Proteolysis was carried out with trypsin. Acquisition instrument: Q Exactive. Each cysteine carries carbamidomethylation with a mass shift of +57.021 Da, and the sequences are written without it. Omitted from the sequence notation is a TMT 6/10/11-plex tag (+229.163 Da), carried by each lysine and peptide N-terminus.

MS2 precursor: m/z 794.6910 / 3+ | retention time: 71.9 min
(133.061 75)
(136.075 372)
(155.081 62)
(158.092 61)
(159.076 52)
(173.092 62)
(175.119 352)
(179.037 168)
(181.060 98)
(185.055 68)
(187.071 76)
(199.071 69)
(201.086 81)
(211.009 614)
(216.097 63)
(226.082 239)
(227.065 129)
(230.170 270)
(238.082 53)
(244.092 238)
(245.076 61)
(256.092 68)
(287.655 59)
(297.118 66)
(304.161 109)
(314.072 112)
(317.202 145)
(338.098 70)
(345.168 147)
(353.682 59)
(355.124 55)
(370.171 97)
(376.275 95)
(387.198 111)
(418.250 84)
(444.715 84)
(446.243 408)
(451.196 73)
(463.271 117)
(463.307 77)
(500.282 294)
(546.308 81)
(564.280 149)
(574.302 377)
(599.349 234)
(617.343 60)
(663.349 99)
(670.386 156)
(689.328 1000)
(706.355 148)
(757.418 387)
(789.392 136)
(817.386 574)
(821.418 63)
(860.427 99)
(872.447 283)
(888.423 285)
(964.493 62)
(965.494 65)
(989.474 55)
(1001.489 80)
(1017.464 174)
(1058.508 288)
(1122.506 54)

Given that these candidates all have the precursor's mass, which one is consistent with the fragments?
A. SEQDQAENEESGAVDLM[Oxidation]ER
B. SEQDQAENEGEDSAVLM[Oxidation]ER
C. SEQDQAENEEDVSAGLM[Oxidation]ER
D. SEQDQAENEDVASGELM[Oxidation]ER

Answer: B
The b and y ion matches total 12 for A, 14 for B, 12 for C and 12 for D.

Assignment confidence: almost certain
Assignments:
| m/z | ion |
|---|---|
| 158.09 | y1-NH3 |
| 175.12 | y1 |
| 230.17 | whole tag |
| 304.16 | y2 |
| 317.20 | b1 |
| 387.20 | y3-CH4SO |
| 418.25 | a2 |
| 446.24 | b2 |
| 451.20 | y3 |
| 500.28 | y4-CH4SO |
| 546.31 | a3 |
| 564.28 | y4 |
| 574.30 | b3 |
| 599.35 | y5-CH4SO |
| 663.35 | y5 |
| 670.39 | y6-CH4SO |
| 689.33 | b4 |
| 757.42 | y7-CH4SO |
| 789.39 | a5 |
| 817.39 | b5 |
| 821.42 | y7 |
| 860.43 | a6 |
| 872.45 | y8-CH4SO |
| 888.42 | b6 |
| 989.47 | a7 |
| 1001.49 | y9-CH4SO |
| 1017.46 | b7 |
| 1058.51 | y10-CH4SO |
| 1122.51 | y10 |